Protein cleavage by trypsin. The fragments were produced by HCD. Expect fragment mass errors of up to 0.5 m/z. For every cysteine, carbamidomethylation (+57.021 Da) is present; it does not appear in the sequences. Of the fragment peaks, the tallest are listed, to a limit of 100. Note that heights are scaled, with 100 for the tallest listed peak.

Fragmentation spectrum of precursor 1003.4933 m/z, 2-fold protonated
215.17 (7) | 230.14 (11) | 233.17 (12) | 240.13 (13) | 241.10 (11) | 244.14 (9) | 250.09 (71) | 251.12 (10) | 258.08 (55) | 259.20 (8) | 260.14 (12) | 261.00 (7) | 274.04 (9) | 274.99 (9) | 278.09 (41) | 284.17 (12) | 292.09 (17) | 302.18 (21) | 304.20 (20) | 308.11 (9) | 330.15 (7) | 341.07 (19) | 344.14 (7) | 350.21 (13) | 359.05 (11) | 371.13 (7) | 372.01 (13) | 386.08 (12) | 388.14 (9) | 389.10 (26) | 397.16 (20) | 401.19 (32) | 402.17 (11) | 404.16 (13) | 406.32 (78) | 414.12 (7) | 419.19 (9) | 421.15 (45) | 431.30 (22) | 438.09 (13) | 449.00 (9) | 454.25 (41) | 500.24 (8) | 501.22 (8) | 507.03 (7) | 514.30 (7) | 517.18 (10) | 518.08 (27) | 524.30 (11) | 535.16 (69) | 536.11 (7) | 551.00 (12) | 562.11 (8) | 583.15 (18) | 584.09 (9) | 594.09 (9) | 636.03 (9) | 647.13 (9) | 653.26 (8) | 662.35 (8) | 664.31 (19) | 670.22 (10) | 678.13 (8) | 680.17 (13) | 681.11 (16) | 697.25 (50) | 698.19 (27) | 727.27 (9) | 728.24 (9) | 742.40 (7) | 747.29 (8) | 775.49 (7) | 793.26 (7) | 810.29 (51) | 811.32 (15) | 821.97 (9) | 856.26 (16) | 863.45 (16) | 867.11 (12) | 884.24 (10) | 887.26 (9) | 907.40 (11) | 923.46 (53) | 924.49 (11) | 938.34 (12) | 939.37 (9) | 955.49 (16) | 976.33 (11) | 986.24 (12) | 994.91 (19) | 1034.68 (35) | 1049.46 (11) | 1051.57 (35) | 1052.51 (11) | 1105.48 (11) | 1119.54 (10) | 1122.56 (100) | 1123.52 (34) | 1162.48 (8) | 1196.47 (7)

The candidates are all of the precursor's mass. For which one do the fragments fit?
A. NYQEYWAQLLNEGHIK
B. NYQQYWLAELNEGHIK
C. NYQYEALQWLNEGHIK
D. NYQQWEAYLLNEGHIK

Option A. Looking at matched b and y ions, we get 16 for A, 12 for B, 10 for C and 10 for D.

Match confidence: secure, 99%
Labelled peaks:
260.14 → y2
397.16 → y3
454.25 → y4
583.15 → y5
697.25 → y6
810.29 → y7
923.46 → y8
1051.57 → y9
1122.56 → y10
278.09 → b2
535.16 → b4
698.19 → b5
884.24 → b6
1196.47 → b9
388.14 → b3-H2O
389.10 → b3-NH3
517.18 → b4-H2O
518.08 → b4-NH3
680.17 → b5-H2O
681.11 → b5-NH3
938.34 → b7-NH3
250.09 → a2
507.03 → a4
670.22 → a5
856.26 → a6
536.11 → b4 13C
584.09 → y5 13C
811.32 → y7 13C
924.49 → y8 13C
939.37 → b7-NH3 13C
1052.51 → y9 13C
1123.52 → y10 13C